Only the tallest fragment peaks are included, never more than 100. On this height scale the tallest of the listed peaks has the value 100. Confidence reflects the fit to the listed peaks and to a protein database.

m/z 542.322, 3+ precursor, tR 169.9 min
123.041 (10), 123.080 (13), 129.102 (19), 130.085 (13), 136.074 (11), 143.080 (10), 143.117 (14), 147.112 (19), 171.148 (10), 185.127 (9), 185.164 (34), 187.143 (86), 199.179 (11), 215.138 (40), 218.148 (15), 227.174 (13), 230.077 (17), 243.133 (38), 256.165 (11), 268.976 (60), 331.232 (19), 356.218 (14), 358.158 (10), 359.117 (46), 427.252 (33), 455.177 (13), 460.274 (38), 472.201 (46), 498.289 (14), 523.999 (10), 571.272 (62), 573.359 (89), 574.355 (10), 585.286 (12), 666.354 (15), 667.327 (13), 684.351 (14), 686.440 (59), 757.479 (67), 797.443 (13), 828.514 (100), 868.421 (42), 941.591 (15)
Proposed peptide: LVNDEIIAALIELAK (99%)
PTMs: none; Formula: C74H129N17O23; Calculated mass: 1623.9447 Da; Bond coverage: 10 of 14; Source protein: Glucose-6-phosphate isomerase (PGI1, P12709); Organism: Saccharomyces cerevisiae; Precursor neutral mass: 1623.944 Da; Stretches of unproven order: L1-E5
Interpreted peaks: y1+ at 147.112; y2+ at 218.148; y3+ at 331.232; y4+ at 460.274; y5+ at 573.359; y6+ at 686.440; y7+ at 757.479; y8+ at 828.514; y9+ at 941.591; b5+ at 571.272; b6+ at 684.351; b7+ at 797.443; y1-H2O+ at 129.102; y1-NH3+ at 130.085; b6-NH3+ at 667.327; a2+ at 185.164; internal AA at 143.080; internal IA at 185.127; internal II-CO at 199.179; internal EI-CO at 215.138; internal II at 227.174; internal ND at 230.077; internal EI at 243.133; internal IAA at 256.165; internal EII at 356.218; internal DEI at 358.158; internal NDE at 359.117; internal EIIA at 427.252; internal NDEI at 472.201

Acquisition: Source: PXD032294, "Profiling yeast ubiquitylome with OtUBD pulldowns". The biological material was derived from Saccharomyces cerevisiae. Sample conditions: material: whole cell lysate, affinity pulldown eluate; medium: YPD; time: mid-exponential phase. Digestion enzyme: trypsin. Mass spectrometer used: Q Exactive.